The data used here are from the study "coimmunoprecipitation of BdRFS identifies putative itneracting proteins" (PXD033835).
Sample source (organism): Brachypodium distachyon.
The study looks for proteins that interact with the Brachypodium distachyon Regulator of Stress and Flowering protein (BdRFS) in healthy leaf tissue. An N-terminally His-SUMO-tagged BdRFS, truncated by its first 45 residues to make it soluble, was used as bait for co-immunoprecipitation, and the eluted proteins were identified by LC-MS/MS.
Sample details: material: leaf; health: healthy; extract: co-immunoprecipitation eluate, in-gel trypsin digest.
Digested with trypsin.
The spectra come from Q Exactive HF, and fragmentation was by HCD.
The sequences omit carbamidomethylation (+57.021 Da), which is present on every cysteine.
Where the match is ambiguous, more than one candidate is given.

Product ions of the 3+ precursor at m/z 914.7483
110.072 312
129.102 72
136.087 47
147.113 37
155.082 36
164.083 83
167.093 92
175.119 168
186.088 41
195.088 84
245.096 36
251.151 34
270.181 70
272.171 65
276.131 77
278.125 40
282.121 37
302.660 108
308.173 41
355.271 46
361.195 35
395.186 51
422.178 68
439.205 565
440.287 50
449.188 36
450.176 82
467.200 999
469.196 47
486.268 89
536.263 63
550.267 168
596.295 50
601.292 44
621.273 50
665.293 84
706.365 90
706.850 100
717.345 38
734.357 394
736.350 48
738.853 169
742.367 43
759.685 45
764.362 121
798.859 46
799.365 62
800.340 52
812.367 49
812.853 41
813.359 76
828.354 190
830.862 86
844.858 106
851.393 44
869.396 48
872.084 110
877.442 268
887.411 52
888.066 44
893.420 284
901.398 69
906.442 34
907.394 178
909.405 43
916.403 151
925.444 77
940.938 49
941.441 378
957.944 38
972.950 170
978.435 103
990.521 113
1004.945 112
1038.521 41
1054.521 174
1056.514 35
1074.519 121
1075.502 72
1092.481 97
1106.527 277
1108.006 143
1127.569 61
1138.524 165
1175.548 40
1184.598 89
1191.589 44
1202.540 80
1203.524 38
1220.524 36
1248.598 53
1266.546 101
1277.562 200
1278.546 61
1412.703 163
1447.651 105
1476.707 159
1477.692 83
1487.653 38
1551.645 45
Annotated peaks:
- y1 +R, 175.119
- y4 +EVM(+15.99), 550.267
- y5 +D, 665.293
- y6 +Y, 828.354
- y7 +L, 941.441
- y8 +I, 1054.521
- y9 +H, 1191.589
- y9++, 596.295
- y10 +G, 1248.598
- y12 +PM, 1476.707
- y12++, 738.853
- y17++, 1004.945
- y20++ +PGL, 1138.524
- b2 +AN, 186.088
- b5 +SGH, 467.200
- b7 +PG, 621.273
- b8 +L, 734.357
- b10 +PM(+15.99), 978.435
- b13 +GCA, 1266.546
- b16 +PMG, 1551.645
- b17++ +H, 844.858
- b18++ +I, 901.398
- b19++ +L, 957.944
- y4-CH4SO, 486.268
- y5-CH4SO, 601.292
- y6-CH4SO, 764.362
- y7-CH4SO, 877.442
- y8-CH4SO, 990.521
- y12-CH4SO, 1412.703
- y12-CH4SO++, 706.850
- y20-CH4SO++, 1106.527
- b5-H2O, 449.188
- b5-NH3, 450.176
- b16-CH4SO, 1487.653
- b23-NH3++, 1202.540
- a5, 439.205
- a8, 706.365
- precursor-CH4SO+++, 893.420
- int. PG, 155.082
- int. GH-CO, 167.093
- int. GH, 195.088
- int. PM(+15.99), 245.096
- int. HI, 251.151
- int. SGH, 282.121
- int. GHI, 308.173
- int. PMGHI, 536.263
- immonium H, 110.072
Best hit: ANSGHPGLPM(+15.99)GCAPMGHILYDEVM(+15.99)R
Estimated confidence: 99%
Chemical formula: C115H180N34O36S4 | Share of listed intensity explained: 65% | Bond coverage: 14 of 24 | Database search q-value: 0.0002 | Precursor neutral mass: 2741.223 Da | Order not shown by the fragments: A1-N2, S3-H5, P6-G7, P9-M10, G11-A13, P14-M15, E22-M24